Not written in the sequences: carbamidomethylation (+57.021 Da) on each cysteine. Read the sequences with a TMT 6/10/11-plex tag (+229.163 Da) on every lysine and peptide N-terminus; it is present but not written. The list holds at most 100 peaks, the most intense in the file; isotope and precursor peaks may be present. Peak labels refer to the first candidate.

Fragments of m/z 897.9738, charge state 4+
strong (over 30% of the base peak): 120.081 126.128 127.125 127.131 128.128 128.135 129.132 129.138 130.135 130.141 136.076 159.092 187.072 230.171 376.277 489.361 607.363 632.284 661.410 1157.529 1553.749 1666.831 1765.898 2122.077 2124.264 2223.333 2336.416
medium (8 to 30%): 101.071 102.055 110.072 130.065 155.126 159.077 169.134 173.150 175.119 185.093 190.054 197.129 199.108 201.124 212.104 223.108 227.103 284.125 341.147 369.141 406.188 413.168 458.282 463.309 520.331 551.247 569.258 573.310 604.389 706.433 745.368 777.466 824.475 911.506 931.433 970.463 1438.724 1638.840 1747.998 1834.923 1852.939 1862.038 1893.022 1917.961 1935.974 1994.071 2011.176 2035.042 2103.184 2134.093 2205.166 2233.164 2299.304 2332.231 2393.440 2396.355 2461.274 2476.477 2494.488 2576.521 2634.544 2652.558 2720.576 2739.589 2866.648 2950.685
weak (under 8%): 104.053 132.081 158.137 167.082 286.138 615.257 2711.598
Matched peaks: 101.071 -> immonium Q | 102.055 -> immonium E | 110.072 -> immonium H | 120.081 -> immonium F | 126.128 -> reporter ion | 127.125 -> reporter ion | 127.131 -> reporter ion | 128.128 -> reporter ion | 128.135 -> reporter ion | 129.132 -> reporter ion | 129.138 -> reporter ion | 130.135 -> reporter ion | 130.141 -> reporter ion | 136.076 -> immonium Y | 230.171 -> whole tag | 376.277 -> y1 | 463.309 -> y2 | 520.331 -> y3 | 607.363 -> y4 | 706.433 -> y5 | 777.466 -> y6 | 1438.724 -> b7 | 1553.749 -> b8 | 1638.840 -> a9 | 1666.831 -> b9 | 1765.898 -> b10 | 1834.923 -> b11-H2O | 1852.939 -> b11 | 1935.974 -> b12-H2O | 2035.042 -> b13-H2O | 2122.077 -> b14-H2O
Peptide candidates:
#1 FCKYEHDDIVSTVSVLSSGTQAVSGSK: probable
Error: -2.5 ppm | Cleavages seen: 11 of 26 | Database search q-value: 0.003 | Residues the ladder does not order: F1-D7, T12-Q21

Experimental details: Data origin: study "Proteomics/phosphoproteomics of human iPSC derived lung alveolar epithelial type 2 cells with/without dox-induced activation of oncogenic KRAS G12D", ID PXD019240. The biological source of the sample is Homo sapiens. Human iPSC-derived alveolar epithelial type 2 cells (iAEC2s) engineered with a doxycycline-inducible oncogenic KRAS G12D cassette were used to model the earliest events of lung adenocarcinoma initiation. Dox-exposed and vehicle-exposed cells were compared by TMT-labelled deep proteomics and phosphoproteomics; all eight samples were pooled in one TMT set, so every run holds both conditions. Digestion of the proteins employed trypsin. Note that the instrument was Q Exactive HF-X. Charge deconvolution was applied to those fragments whose charge was readable.